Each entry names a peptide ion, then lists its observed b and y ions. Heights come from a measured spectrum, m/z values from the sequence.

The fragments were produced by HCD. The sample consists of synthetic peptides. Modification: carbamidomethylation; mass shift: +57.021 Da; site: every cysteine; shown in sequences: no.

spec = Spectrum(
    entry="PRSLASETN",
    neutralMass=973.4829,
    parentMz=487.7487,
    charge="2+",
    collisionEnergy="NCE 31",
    m_z=[133.061, 234.108, 254.161, 263.161, 306.677, 341.193, 371.198, 421.722, 454.277, 525.314, 612.346, 741.389, 842.437],
    ab=[0.32, 0.19, 0.08, 0.04, 0.07, 0.03, 0.15, 0.13, 0.13, 0.61, 0.42, 1.00, 0.20],
    ann=["y1", "y2", "b2", "b5++", "b6++", "b3", "b7++", "b8++", "b4", "b5", "b6", "b7", "b8"]
)

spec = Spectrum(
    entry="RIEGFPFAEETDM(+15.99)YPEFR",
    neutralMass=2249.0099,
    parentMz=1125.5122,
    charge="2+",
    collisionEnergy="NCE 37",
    m_z=[175.119, 270.192, 322.187, 399.235, 456.257, 548.283, 603.325, 711.346, 847.446, 918.483, 1047.526, 1176.568, 1277.616, 1392.643],
    ab=[0.48, 0.05, 0.94, 0.40, 0.06, 0.36, 0.22, 0.23, 0.08, 0.08, 0.18, 0.19, 0.04, 1.00],
    ann=["y1", "b2", "y2", "b3", "b4", "y4", "b5", "y5", "b7", "b8", "b9", "b10", "b11", "b12"]
)

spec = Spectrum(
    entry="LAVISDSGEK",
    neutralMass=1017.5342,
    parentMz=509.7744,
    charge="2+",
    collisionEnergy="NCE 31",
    m_z=[147.113, 185.128, 276.155, 284.197, 333.177, 420.209, 535.236, 622.268, 735.352, 743.393, 834.420, 905.457],
    ab=[0.03, 0.25, 0.01, 0.08, 0.03, 0.08, 0.03, 0.21, 0.25, 1.00, 0.16, 0.07],
    ann=["y1", "b2", "y2", "b3", "y3", "y4", "y5", "y6", "y7", "b8", "y8", "y9"]
)